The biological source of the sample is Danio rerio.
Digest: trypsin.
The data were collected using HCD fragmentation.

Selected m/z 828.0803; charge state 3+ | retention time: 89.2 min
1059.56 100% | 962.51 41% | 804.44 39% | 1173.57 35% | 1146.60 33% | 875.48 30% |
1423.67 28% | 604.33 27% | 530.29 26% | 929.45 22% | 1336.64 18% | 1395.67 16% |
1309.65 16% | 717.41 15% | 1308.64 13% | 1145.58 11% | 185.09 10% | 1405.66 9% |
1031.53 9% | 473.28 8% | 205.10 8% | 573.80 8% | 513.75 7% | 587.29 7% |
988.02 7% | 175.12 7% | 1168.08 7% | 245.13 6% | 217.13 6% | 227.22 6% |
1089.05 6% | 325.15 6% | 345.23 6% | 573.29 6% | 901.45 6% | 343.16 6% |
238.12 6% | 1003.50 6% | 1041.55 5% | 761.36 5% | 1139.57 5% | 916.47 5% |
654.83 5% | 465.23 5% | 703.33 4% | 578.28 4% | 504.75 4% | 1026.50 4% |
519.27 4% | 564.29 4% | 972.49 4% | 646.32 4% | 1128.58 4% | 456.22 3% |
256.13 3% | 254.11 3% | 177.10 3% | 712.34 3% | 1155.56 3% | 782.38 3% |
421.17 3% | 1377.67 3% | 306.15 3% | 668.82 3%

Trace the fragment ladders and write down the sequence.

The precursor, m/z 828.0803 with charge state 3+, has neutral mass 2481.219 Da.

y ions, from the C-terminus, starting at water plus a proton (19.018):
y1 175.12: +156.10 = R
y3 345.23: +170.11 = possibly A + V, or G + L/I (order not shown)
y4 473.28: +128.05 = Q
y5 604.33: +131.05 = M
y6 717.41: +113.08 = L/I
y7 804.44: +87.03 = S
y8 875.48: +71.04 = A
y9 962.51: +87.03 = S
y10 1059.56: +97.05 = P
y11 1146.60: +87.04 = S
y12 1309.65: +163.05 = Y
Going from the last y ion to the whole peptide (MH+): 1172.58 = a gap, left open

b-ion series, N-terminus onward, starting at 1.007 (a proton):
b2 205.10: +204.09 = possibly F + G (order not shown)
b3 306.15: +101.05 = T
b4 421.17: +115.02 = D
b(n) 761.36: +340.19 = a gap, left open
b(n) 929.45: +168.09 = possibly A + P (order not shown)
b(n) 1026.50: +97.05 = P
b(n) 1173.57: +147.07 = F
b(n) 1336.64: +163.07 = Y
b(n) 1423.67: +87.03 = S

Together the steps give <gap 204.09>TD<gap 340.19><gap 168.09>PFYSPSASLMQ<gap 170.11>R, with each open stretch written as its mass. Each L may be isoleucine.

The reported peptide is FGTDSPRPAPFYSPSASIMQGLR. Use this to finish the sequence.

Gap 204.09 -> FG (204.090)
Gap 340.19 -> SPR (340.186)
Gap 168.09 -> PA (168.090)
Gap 170.11 -> GL (170.106)
Whole peptide: calculated 2481.211 Da, measured 2481.219.

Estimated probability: 0.99
Peak labels: 175.12 -> y1, 177.10 -> a2, 185.09 -> internal-SP, 205.10 -> b2, 217.13 -> internal-PF-CO, 238.12 -> internal-PSA-H2O, 245.13 -> internal-PF, 256.13 -> internal-PSA, 306.15 -> b3, 343.16 -> internal-SPSA, 345.23 -> y3, 421.17 -> b4, 456.22 -> b9-H2O^2, 465.23 -> b9^2, 473.28 -> y4, 504.75 -> b10-H2O^2, 513.75 -> b10^2, 530.29 -> y10^2, 573.80 -> y11^2, 578.28 -> b11-H2O^2, 587.29 -> b11^2, 604.33 -> y5, 668.82 -> b12^2, 703.33 -> b13-H2O^2, 712.34 -> b13^2, 717.41 -> y6, 761.36 -> b7, 804.44 -> y7, 875.48 -> y8, 901.45 -> a9, 929.45 -> b9, 962.51 -> y9, 988.02 -> y18^2, 1026.50 -> b10, 1031.53 -> y19^2, 1041.55 -> y10-H2O, 1059.56 -> y10, 1089.05 -> y20^2, 1128.58 -> y11-H2O, 1139.57 -> y21^2, 1145.58 -> a11, 1146.60 -> y11, 1155.56 -> b11-H2O, 1168.08 -> y22^2, 1173.57 -> b11, 1308.64 -> a12, 1309.65 -> y12, 1336.64 -> b12, 1395.67 -> a13, 1405.66 -> b13-H2O, 1423.67 -> b13